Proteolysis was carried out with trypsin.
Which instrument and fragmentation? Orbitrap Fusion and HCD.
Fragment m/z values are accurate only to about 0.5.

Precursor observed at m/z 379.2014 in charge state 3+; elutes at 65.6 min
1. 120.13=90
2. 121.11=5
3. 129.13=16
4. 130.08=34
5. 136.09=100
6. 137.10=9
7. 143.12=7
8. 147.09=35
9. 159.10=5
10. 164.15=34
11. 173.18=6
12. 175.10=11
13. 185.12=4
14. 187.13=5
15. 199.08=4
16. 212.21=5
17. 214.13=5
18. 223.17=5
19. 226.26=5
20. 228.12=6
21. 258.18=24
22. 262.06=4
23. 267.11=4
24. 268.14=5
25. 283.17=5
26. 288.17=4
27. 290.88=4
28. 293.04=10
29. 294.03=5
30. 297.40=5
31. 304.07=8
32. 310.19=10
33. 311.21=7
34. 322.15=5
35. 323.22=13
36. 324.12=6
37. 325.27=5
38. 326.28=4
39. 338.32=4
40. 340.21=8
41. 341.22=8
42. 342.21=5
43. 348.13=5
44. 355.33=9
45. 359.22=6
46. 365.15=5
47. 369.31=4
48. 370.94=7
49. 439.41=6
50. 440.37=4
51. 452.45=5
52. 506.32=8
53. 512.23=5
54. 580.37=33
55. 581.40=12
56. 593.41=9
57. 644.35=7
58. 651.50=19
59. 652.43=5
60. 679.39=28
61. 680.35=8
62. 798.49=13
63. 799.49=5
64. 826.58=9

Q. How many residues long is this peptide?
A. Residue count: 10.

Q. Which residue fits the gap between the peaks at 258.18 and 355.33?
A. With a residue mass of 97.05, proline (P) matches the gap of 97.15.

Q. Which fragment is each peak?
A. 147.09 (y1+ +Q), 310.19 (y2+ +Y), 258.18 (b2+ +RT), 355.33 (b3+ +P), 580.37 (b6+ +PAG), 290.88 (b6++), 679.39 (b7+ +V), 340.21 (b7++), 826.58 (b8+ +F), 506.32 (b5-NH3+), 129.13 (a1+ or y1-H2O+), 120.13 (immonium F), 136.09 (immonium Y), 581.40 (b6+ isotope), 680.35 (b7+ isotope)

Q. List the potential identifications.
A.
1) RTPPAGVFYQ (confidence 99%)

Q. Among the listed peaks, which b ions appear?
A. b2, b3, b6, b7 and b8.

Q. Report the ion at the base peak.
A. m/z: 136.09 | Ion: immonium Y | Description: the immonium ion of tyrosine

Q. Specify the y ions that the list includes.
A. y1 and y2.

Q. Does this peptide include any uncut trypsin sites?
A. Yes, 1; the enzyme did not cut after R1.